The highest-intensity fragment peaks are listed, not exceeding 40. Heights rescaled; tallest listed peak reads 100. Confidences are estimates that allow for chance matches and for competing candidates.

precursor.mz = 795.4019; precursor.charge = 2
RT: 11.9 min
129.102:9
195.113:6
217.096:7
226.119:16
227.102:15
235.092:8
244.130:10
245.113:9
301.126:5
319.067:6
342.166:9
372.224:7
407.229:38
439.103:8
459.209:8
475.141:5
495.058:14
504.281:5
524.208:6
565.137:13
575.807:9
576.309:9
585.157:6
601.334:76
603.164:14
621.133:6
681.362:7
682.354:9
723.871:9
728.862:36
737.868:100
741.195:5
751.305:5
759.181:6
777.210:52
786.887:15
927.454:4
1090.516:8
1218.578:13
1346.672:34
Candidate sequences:
1) (ac)-ADIQTERAYQKQP - 0.99
Molecular formula: C68H108N20O24
Monoisotopic mass: 1588.7845 Da
Precursor mass error: +3.0 ppm
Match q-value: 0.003
Source protein: Small ribosomal subunit protein uS17 (RPS11, P62280)
Observed mass: 1588.789 Da
Assigned peaks:
ion	m/z
y_2-H2O	226.12
y_2-NH3	227.10
y_2	244.13
b_3	342.17
y_3	372.22
y_11 2+	681.36
b_12-H2O 2+	728.86
b_12 2+	737.87
precursor-NH3 2+	786.89
b_8	927.45
b_9	1090.52
b_10	1218.58
b_11	1346.67

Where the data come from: This sample is of Homo sapiens origin. Sample conditions: strain: A375; material: melanoma cells; genotype: wild type; extract: MHC class I immunopeptides (mild acid elution); method: Orbitrap Astral, data dependent acquisition. No protease was used to prepare these peptides. Ions fragmented via HCD.